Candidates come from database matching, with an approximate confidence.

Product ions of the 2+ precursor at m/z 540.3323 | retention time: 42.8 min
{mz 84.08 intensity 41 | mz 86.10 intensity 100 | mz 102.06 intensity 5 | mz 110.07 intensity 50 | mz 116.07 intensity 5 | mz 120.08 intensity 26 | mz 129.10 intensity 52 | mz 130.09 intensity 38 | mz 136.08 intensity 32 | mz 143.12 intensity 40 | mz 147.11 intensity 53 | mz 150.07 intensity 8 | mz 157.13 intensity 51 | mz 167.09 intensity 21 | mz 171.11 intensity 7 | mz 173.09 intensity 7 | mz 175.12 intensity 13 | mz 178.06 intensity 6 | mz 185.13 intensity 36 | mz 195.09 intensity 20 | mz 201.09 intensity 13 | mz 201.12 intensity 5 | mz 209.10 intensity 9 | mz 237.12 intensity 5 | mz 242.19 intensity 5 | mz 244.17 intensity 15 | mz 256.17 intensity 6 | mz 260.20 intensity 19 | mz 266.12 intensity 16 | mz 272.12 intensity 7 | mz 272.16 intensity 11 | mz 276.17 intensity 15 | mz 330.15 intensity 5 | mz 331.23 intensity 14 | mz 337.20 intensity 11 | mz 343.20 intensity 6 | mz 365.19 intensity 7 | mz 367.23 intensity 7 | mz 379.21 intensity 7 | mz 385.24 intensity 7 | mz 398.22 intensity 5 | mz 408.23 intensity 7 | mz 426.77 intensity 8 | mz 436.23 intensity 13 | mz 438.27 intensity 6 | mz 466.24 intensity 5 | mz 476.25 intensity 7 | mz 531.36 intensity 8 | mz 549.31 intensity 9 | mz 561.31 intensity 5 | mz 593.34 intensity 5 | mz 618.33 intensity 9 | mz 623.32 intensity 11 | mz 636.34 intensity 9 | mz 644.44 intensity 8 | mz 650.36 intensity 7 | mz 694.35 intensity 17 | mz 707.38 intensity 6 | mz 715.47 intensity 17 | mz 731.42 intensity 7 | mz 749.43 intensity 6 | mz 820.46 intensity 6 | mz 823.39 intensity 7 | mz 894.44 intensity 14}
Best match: GIGHAISIALK
Probability correct: 0.99
Alternatives: none in contention
Precursor mass error: +0.2 ppm; Matched intensity: 72%; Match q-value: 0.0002; Measured neutral mass: 1078.650 Da; Order taken from the database: G1-I2
Marked peaks:
mz,ion
84.08,immonium K-NH3
86.10,immonium L/I
110.07,immonium H
129.10,y1-H2O
130.09,y1-NH3
143.12,a2
147.11,y1
157.13,int(AI-CO)
167.09,int(GH-CO)
171.11,b2
185.13,int(AI)
195.09,int(GH)
201.12,int(IS)
209.10,int(HA)
242.19,y2-H2O
260.20,y2
266.12,int(GHA)
272.16,int(AIS)
331.23,y3
337.20,a4
365.19,b4
379.21,int(IGHA)
385.24,int(AISI)
408.23,a5
426.77,y8^2
436.23,b5
549.31,b6
618.33,b7-H2O
636.34,b7
644.44,y6
715.47,y7
731.42,b8-H2O
749.43,b8
820.46,b9

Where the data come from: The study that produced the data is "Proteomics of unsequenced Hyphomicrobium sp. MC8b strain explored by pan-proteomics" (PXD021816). organism=Hyphomicrobium sp. MC8b. The sample: strain: MC8b; material: cells; medium: mineral minimal medium; time: exponential phase; genome: PRJEB40967. The protein sample was treated with trypsin for digestion. Spectra from Q Exactive HF.